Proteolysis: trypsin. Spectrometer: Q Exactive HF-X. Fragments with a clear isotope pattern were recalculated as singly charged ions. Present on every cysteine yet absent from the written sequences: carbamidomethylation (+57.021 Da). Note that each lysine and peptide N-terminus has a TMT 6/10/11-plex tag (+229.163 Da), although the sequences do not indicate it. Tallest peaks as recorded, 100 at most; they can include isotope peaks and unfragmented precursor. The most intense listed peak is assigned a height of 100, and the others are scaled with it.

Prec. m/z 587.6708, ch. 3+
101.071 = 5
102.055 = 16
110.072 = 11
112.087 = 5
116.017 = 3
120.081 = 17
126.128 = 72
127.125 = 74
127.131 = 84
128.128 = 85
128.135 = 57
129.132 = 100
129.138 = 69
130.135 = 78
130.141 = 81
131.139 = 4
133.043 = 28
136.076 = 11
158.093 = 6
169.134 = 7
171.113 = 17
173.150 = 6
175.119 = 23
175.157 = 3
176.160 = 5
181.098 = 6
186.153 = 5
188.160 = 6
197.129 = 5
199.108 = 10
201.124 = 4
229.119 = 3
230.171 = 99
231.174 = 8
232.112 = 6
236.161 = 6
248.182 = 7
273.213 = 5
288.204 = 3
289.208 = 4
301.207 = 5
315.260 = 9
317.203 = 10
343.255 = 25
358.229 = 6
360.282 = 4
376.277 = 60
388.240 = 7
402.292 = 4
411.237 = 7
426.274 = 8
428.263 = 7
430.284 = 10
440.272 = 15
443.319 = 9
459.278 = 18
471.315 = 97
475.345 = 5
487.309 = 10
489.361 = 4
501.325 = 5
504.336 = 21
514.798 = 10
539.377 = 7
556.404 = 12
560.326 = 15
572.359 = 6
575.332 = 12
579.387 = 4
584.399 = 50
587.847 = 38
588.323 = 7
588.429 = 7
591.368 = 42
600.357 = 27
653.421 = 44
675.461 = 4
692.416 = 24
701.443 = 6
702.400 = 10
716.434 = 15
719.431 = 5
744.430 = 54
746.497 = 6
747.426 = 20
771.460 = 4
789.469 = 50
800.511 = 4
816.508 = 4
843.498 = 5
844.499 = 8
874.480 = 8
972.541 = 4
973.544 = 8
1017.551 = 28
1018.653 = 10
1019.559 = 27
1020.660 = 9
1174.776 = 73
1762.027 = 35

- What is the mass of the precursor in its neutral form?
  1759.991 Da, where the mass equals 3 times (m/z − 1.00728).

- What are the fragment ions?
  y1 +K (376.277) | y2 +Q (504.336) | y3 +S (591.368) | y4 +T (692.416) | y5 +P (789.469) | b1 +L (343.255) | b2 +Q (471.315) | b3 +I (584.399) | b4 +C (744.430) | b5 +V (843.498) | b6 +E (972.541) | y2-NH3 (487.309) | y5-H2O (771.460) | a1 (315.260) | a2 (443.319) | a3 (556.404) | a4 (716.434) | imm(Q) (101.071) | imm(E) (102.055) | imm(C(cam)) (133.043) | cleaved tag (230.171) | tag reporter (126.128) | tag reporter (127.125) | tag reporter (127.131) | tag reporter (128.128) | tag reporter (128.135) | tag reporter (129.132) | tag reporter (129.138) | tag reporter (130.135) | tag reporter (130.141) | tag reporter (131.139) | cleaved tag 13C (231.174)

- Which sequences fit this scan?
  #1 LQICVEPTSQK (very high)

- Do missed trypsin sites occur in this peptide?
  Missed sites: 0.

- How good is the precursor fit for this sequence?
  Using the theoretical m/z of 587.6709, one obtains an error of -0.1 ppm.

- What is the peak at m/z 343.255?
  m/z 343.255 is b1: the first residue (L), charge 1+.